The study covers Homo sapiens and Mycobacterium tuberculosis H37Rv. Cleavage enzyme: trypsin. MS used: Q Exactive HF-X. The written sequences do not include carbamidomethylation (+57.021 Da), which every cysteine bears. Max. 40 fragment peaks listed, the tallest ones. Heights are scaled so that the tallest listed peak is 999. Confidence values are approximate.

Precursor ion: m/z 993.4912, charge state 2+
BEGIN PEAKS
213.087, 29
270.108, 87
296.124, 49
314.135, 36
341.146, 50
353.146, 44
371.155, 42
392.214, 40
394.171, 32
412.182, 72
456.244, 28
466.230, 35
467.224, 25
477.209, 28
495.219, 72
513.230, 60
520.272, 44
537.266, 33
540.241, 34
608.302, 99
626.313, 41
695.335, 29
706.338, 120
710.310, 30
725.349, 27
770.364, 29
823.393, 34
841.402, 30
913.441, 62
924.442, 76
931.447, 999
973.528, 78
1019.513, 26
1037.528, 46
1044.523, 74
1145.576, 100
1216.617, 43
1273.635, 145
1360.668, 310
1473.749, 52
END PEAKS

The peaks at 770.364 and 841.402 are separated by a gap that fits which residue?
The gap comes to 71.038. The residue that fits is alanine (A), residue mass 71.037.

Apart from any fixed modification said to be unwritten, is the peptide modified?
The answer is no.

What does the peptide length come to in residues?
It has 21 residues.

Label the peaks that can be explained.
392.214: y4; 520.272: y5 +Q; 706.338: y7 +GE; 931.447: y9 +PQ; 1044.523: y10 +I; 1145.576: y11 +T; 1216.617: y12 +A; 1273.635: y13 +G; 1360.668: y14 +S; 1473.749: y15 +I; 412.182: b5; 513.230: b6 +T; 626.313: b7 +I; 770.364: b9 +SG; 841.402: b10 +A; 913.441: y9-H2O; 394.171: b5-H2O; 495.219: b6-H2O; 608.302: b7-H2O; 695.335: b8-H2O; 823.393: b10-H2O; 924.442: b11-H2O; 1037.528: b12-H2O; 213.087: internal PD; 270.108: internal GPD; 296.124: internal PDT-H2O; 314.135: internal PDT; 341.146: internal AGPD; 371.155: internal GPDT; 540.241: internal PQGEQ

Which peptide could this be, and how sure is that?
AAGPDTISGATIPQGEQSTGK
ID confidence: 0.99

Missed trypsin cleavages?
The peptide contains none.